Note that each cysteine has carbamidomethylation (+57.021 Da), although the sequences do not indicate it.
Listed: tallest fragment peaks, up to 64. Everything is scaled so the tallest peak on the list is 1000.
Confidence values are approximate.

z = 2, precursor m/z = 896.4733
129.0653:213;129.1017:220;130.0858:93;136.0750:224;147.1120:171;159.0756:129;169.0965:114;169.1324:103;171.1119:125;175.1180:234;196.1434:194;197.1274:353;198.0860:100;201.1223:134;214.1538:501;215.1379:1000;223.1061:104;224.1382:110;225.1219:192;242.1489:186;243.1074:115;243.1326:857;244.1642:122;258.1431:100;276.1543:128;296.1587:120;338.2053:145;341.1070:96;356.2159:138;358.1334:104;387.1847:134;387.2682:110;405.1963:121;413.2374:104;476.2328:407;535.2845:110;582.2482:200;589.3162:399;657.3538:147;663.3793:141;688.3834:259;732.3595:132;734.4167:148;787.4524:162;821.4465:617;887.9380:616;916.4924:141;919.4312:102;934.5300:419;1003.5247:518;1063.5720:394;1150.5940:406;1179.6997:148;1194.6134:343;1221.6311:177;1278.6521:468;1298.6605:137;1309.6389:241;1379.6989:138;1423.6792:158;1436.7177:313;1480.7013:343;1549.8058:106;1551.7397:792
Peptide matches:
* EILGTGAFSEVVLAEEK, secure
PTMs: none
Formula: C80H130N18O28
Theoretical neutral mass: 1790.9302 Da
Precursor mass error: +1.0 ppm
Explained intensity: 47%
Bonds covered: 15 of 16
Organism: Sparus aurata
Precursor neutral mass: 1790.932 Da
Order not shown by the fragments: E1-I2
Peaks accounted for: int(GA) 129.0653 | y1-H2O 129.1017 | y1-NH3 130.0858 | y1 147.1120 | int(GT) 159.0756 | int(LG) 171.1119 | a2 215.1379 | b2-H2O 225.1219 | b2 243.1326 | y2-H2O 258.1431 | y2 276.1543 | b3-H2O 338.2053 | b3 356.2159 | y3-H2O 387.1847 | y3 405.1963 | b4 413.2374 | y4 476.2328 | y5 589.3162 | y6 688.3834 | y7 787.4524 | y8 916.4924 | y9 1003.5247 | y10 1150.5940 | y11 1221.6311 | y12 1278.6521 | y13 1379.6989 | y14 1436.7177 | y15 1549.8058
Looks chimeric with: QIAGNDMEISAFELVR (2+), giving y1 175.1180 | b2 242.1489 | y3 387.2682 | y5 663.3793 | y6 734.4167 | y7 821.4465 | y8 934.5300 | y9 1063.5720 | y10 1194.6134 | y11 1309.6389 | y12 1423.6792 | y13 1480.7013 | y14 1551.7397

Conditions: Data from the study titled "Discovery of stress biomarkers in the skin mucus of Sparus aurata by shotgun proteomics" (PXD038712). Sample origin: Sparus aurata. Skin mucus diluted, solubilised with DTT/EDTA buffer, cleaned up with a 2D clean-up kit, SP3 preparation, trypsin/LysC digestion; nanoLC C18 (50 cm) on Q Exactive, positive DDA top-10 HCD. Conditions of this sample: material: skin mucus; treatment: hypoxia. The proteins underwent trypsin digestion. The spectra were recorded on Q Exactive.